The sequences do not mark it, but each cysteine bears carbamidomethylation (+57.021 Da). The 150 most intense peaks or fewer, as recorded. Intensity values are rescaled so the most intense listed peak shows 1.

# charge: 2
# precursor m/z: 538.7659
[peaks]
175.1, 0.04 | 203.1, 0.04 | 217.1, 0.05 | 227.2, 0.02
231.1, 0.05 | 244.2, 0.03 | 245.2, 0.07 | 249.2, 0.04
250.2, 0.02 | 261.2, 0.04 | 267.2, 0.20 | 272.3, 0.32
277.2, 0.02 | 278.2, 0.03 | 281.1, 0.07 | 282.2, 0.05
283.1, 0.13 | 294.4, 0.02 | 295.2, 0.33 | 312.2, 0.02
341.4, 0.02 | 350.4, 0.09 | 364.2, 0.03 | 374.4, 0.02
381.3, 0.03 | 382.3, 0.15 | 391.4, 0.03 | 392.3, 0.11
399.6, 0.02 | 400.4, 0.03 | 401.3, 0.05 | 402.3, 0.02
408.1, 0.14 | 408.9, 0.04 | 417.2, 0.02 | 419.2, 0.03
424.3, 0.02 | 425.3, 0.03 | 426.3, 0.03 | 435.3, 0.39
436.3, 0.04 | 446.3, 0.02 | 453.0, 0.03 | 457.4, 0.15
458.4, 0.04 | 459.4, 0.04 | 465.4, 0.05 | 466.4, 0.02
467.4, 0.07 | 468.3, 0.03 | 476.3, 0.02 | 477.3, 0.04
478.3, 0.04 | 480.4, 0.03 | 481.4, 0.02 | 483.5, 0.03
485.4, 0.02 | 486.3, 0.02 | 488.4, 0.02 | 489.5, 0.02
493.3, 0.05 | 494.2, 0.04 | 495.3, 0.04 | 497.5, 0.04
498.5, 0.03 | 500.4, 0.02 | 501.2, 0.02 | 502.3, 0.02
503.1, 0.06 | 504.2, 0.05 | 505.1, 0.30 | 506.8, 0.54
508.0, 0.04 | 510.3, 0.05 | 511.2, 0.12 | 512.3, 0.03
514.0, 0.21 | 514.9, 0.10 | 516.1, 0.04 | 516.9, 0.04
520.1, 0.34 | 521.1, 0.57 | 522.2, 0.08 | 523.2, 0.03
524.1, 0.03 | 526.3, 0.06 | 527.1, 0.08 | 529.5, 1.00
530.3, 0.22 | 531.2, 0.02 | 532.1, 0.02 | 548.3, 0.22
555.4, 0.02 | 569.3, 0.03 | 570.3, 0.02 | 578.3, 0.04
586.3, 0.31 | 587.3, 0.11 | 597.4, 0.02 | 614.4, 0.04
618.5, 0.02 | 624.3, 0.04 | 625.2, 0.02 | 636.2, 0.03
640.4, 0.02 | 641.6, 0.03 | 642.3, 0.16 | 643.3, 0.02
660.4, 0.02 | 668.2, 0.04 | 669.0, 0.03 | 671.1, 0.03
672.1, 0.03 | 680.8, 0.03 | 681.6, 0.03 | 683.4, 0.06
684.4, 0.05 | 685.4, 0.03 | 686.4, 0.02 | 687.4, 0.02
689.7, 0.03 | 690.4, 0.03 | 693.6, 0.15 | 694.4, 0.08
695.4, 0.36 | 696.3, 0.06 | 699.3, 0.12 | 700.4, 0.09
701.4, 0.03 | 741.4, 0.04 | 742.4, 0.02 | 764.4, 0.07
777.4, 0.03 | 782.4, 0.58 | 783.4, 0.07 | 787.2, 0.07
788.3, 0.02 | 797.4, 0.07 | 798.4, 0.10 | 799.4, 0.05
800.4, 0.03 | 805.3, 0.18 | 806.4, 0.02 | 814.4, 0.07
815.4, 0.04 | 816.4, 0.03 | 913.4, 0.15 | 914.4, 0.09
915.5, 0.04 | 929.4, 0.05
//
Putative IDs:
* M(+15.99)FSFLYPR (99%)
Elemental formula: C52H73N11O12S
Precursor error: +1.1 ppm
Explained intensity: 27%
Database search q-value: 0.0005
Order taken from the database: M1-F2
Assigned peaks:
782.4 y6+
435.3 y3+
695.4 y5+
295.2 b2+
272.3 y2+
548.3 y4+
267.2 a2+
805.3 b6+
642.3 b5+
382.3 b3+
511.2 b4-H2O+
783.4 y6+ 13C
696.3 y5+ 13C
436.3 y3+ 13C
175.1 y1+
512.3 b4-H2O+ 13C
806.4 b6+ 13C
643.3 b5+ 13C

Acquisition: Biological source: Magallana gigas. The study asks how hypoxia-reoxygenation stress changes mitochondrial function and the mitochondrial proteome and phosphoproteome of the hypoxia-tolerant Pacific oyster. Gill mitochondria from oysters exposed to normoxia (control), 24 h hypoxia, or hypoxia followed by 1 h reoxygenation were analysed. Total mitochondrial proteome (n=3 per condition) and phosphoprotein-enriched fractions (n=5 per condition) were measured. The sample: material: gill mitochondria; extract: phosphoprotein-enriched mitochondrial proteins. The peptides result from digestion with trypsin. Fragment masses are of low resolution, good to about 0.5 m/z.